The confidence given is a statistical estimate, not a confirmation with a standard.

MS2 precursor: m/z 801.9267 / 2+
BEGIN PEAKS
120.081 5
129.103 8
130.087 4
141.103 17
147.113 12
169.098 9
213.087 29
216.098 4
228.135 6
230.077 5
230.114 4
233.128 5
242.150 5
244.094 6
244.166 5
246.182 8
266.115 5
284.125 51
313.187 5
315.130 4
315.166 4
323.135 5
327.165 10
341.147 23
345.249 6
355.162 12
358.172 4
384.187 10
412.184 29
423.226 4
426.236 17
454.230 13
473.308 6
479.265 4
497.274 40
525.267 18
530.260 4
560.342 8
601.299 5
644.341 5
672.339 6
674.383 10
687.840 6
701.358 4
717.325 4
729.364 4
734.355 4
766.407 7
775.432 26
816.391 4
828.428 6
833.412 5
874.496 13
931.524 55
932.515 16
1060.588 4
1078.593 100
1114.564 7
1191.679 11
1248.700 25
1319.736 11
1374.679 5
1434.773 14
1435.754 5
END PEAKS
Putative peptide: APDAGIFGVTNSQVVK (prob. 0.99)
PTMs: none | Molecular formula: C71H115N19O23 | Calculated monoisotopic mass: 1601.8413 Da | Bonds covered: 15 of 15 | Measured neutral mass: 1601.839 Da
Peak identities:
imm(F): 120.081
y1-H2O: 129.103
y1-NH3: 130.087
a2: 141.103
y1: 147.113
b2: 169.098
PD internal: 213.087
TN internal: 216.098
QV internal: 228.135
AGI internal: 242.150
DAG internal: 244.094
y2: 246.182
b3-H2O: 266.115
b3: 284.125
VTN internal: 315.166
a4: 327.165
PDAG internal: 341.147
y3: 345.249
b4: 355.162
a5: 384.187
b5: 412.184
PDAGI internal: 454.230
y4: 473.308
a6: 497.274
b6: 525.267
y5: 560.342
PDAGIF internal: 601.299
a7: 644.341
b7: 672.339
y6: 674.383
b8: 729.364
y15++: 766.407
y7: 775.432
b9: 828.428
y8: 874.496
y9: 931.524
y10-H2O: 1060.588
y10: 1078.593
y11: 1191.679
y12: 1248.700
y13: 1319.736
y14: 1434.773

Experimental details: Sampled organism(s): Fusarium graminearum. Sample details: extract: stress granule-enriched fraction. The peptides result from digestion with trypsin. Data were collected on Q Exactive.